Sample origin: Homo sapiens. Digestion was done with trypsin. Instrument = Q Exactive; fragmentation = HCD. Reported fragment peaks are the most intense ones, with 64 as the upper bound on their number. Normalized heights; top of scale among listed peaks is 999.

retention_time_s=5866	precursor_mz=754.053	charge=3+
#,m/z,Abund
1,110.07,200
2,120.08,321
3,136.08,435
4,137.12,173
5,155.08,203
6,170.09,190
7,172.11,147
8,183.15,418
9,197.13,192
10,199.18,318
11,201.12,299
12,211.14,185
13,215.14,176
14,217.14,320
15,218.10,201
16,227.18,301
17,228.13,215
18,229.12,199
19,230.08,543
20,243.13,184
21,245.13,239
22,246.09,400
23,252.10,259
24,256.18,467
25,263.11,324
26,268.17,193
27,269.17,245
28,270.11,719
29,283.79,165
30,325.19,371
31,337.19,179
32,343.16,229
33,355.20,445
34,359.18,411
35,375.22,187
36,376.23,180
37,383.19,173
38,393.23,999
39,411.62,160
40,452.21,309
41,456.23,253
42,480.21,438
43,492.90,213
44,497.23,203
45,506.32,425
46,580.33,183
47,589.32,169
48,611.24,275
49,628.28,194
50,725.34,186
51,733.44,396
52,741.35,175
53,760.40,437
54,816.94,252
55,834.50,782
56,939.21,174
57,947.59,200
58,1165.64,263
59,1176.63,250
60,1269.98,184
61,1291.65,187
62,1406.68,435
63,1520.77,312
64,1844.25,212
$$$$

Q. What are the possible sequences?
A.
1) DGPLNMILDDGGDLTNLIHTK[Label:13C(6)15N(2)] (confidence 0.99)

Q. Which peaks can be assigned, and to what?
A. [(110.07, "immonium H"), (137.12, "y1-H2O+"), (230.08, "internal DGG"), (252.10, "b3-H2O+"), (256.18, "y2+"), (268.17, "internal GPL"), (270.11, "b3+"), (325.19, "internal PLN"), (343.16, "internal GGDL"), (355.20, "a4+"), (359.18, "internal LNM"), (375.22, "y3-H2O+"), (383.19, "b4+"), (393.23, "y3+"), (456.23, "internal PLNM"), (480.21, "b5-NH3+"), (497.23, "b5+"), (506.32, "y4+"), (611.24, "b6-NH3+"), (628.28, "b6+"), (733.44, "y6+"), (741.35, "b7+"), (760.40, "y14++"), (816.94, "y15++"), (834.50, "y7+"), (947.59, "y8+"), (1176.63, "y11+"), (1406.68, "y13+")]

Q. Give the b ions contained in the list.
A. b3, b4, b5, b6 and b7.

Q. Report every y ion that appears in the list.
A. y2, y3, y4, y6, y7, y8, y11, y13, y14 and y15.

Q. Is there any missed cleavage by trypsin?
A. Zero missed sites.